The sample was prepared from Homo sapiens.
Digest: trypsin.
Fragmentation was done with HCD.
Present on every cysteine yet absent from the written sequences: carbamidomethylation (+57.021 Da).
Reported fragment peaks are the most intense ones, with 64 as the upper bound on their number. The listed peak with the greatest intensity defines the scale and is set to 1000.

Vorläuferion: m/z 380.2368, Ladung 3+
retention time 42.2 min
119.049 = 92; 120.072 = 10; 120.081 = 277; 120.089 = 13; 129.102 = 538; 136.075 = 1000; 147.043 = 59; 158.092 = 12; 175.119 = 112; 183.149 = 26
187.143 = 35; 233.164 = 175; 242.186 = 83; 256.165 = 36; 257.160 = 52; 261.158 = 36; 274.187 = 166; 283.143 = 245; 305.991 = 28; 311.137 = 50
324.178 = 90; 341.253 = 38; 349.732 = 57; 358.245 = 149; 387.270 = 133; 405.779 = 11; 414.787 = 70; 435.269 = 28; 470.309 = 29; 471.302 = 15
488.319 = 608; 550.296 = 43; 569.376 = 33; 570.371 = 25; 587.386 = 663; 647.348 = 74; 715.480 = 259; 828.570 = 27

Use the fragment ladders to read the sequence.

In neutral form, the 3+ precursor at m/z 380.2368 has a mass of 1137.689 Da.

Beginning at water plus a proton (19.018), read the y ions from the C-terminus:
y1 175.119: +156.101 = R
y2 274.187: +99.068 = V
y3 387.270: +113.083 = L/I
y4 488.319: +101.049 = T
y5 587.386: +99.067 = V
y6 715.480: +128.094 = K
y7 828.570: +113.090 = L/I
From: last y ion; to: whole peptide (MH+); difference: 310.13 = a gap consistent with F + Y

What the steps support is {310.13}LKVTLVR; they leave the rest open. L = Leu or Ile.

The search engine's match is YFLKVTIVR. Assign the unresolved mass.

Gap 310.13 -> YF (310.132)
The peptide's calculated mass is 1137.691 Da.

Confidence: near certain
Ions assigned:
- 175.119: y1
- 274.187: y2
- 387.270: y3
- 488.319: y4
- 587.386: y5
- 715.480: y6
- 358.245: y6²⁺
- 828.570: y7
- 414.787: y7²⁺
- 311.137: b2
- 158.092: y1-NH3
- 257.160: y2-NH3
- 470.309: y4-H2O
- 569.376: y5-H2O
- 349.732: y6-NH3²⁺
- 405.779: y7-H2O²⁺
- 283.143: a2
- 233.164: internal-FL-CO
- 242.186: internal-LK
- 261.158: internal-FL
- 341.253: internal-LKV
- 120.081: Imm-F
- 136.075: Imm-Y